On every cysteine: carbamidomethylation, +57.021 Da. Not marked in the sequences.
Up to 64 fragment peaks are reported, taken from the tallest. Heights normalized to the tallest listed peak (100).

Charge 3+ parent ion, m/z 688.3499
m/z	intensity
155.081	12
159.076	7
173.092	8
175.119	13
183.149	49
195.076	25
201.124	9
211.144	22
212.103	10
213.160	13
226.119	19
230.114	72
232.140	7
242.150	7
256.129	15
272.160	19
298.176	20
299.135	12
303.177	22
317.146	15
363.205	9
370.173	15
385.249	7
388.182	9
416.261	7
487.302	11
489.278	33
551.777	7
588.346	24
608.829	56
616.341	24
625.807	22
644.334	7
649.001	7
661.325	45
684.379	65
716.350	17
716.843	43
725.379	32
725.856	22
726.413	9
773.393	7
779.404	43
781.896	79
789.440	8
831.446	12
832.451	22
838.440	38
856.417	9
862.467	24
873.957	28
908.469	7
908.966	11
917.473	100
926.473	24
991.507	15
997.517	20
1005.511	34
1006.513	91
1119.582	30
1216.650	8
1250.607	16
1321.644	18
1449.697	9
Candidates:
#1 TQSALLQAMQEHHVS[Formyl]VAGK (favoured, 80%)
#2 TQSALLQAMQEHHVSVAGK[Formyl] (outside chance, 5%)
#3 something unlisted (outside chance, 15%)
Same sequence; the site is what is uncertain.
Measured neutral mass: 2062.028 Da
Peak labels for the first candidate: 489.278 is y_5+; 588.346 is y_6+; 363.205 is y_7++; 862.467 is y_8+; 991.507 is y_9+; 1119.582 is y_10+; 1250.607 is y_11+; 625.807 is y_11++; 1321.644 is y_12+; 661.325 is y_12++; 1449.697 is y_13+; 781.896 is y_14++; 838.440 is y_15++; 873.957 is y_16++; 917.473 is y_17++; 230.114 is b_2+; 317.146 is b_3+; 388.182 is b_4+; 551.777 is y_10-NH3++; 716.350 is y_13-H2O++; 716.843 is y_13-NH3++; 773.393 is y_14-NH3++; 908.469 is y_17-H2O++; 908.966 is y_17-NH3++; 212.103 is b_2-H2O+; 299.135 is b_3-H2O+; 370.173 is b_4-H2O+; 725.379 is b_7-NH3+; 926.473 is b_9-H2O+; 159.076 is internal-SA; 242.150 is internal-LQ; 385.249 is internal-SALL

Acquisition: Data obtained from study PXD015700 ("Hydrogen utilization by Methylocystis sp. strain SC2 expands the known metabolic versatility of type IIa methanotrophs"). The sample was obtained from Methylocystis hydrogenophila. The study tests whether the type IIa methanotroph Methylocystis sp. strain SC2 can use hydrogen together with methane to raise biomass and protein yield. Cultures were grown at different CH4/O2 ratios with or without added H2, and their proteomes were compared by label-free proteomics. Cell pellets lysed by sonication in 2% sodium deoxycholate with TCEP at 95 °C, alkylated with iodoacetamide, digested with LysC and trypsin, SDC removed with TFA, C18 desalted; label-free LC-MS/MS on Q Exactive. Sample details: strain: SC2; material: cells. The digest was prepared with trypsin. Analysis was carried out on Q Exactive.